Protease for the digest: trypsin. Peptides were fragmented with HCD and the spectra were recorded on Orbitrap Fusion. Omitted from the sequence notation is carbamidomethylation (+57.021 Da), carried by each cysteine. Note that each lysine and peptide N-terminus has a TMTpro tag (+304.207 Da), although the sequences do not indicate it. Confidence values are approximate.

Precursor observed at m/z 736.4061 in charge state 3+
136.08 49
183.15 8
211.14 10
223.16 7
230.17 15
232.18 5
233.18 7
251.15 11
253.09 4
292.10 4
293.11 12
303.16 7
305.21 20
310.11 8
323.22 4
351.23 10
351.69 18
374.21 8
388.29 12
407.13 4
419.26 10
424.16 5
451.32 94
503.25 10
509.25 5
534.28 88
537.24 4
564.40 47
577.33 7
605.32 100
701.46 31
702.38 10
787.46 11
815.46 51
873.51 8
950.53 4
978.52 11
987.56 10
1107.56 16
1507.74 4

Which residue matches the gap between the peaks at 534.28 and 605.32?
Delta = 71.04; match: alanine (A) (residue mass 71.04).

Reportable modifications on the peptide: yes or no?
No, none.

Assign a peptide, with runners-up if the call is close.
NDAPLYEINGDHLK
Assignment confidence: 99%

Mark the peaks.
451.32 [y1+] | 564.40 [y2+] | 701.46 [y3+] | 351.23 [y3++] | 873.51 [y5+] | 987.56 [y6+] | 419.26 [b1+] | 534.28 [b2+] | 605.32 [b3+] | 702.38 [b4+] | 815.46 [b5+] | 978.52 [b6+] | 1107.56 [b7+] | 577.33 [a3+] | 787.46 [a5+] | 950.53 [a6+] | 183.15 [int. PL-CO] | 211.14 [int. PL] | 223.16 [int. HL-CO] | 251.15 [int. HL] | 253.09 [int. DH] | 293.11 [int. YE] | 310.11 [int. GDH] | 374.21 [int. PLY] | 424.16 [int. NGDH] | 503.25 [int. PLYE] | 136.08 [Imm-Y] | 305.21 [whole tag]

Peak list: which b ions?
b1, b2, b3, b4, b5, b6 and b7.

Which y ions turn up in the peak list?
y1, y2, y3, y5 and y6.